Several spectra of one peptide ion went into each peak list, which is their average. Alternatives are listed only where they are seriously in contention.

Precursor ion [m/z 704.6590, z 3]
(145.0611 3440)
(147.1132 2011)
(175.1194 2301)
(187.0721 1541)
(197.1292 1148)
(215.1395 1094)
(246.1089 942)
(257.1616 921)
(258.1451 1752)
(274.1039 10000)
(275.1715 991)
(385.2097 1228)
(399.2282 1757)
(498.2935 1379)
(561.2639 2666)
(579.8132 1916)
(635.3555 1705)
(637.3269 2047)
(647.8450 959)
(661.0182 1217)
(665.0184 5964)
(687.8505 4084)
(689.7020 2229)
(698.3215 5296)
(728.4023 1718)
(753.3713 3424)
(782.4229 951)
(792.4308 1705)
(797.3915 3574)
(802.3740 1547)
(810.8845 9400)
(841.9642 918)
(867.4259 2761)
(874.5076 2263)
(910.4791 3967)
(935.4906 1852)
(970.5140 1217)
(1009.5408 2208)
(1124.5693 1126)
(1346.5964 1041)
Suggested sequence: SGEIDMTNNS(ac)M(ox)PIELFQK (55%) or SGEIDM(ox)TNNS(ac)MPIELFQK (35%)
The peaks do not settle the modification site.
Protein: Periplasmic oligopeptide-binding protein OppA (oppA, P23843)
Position in protein: 264-281
Peak labels, taking the likeliest candidate: y1 = 147.1132 | y2 = 275.1715 | y7 = 874.5076 | b2 = 145.0611 | b3 = 274.1039 | y2-H2O = 257.1616 | y2-NH3 = 258.1451 | a3 = 246.1089 | PIELFQ internal = 728.4023

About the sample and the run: The sample was prepared from Escherichia coli. Fragmentation method: HCD.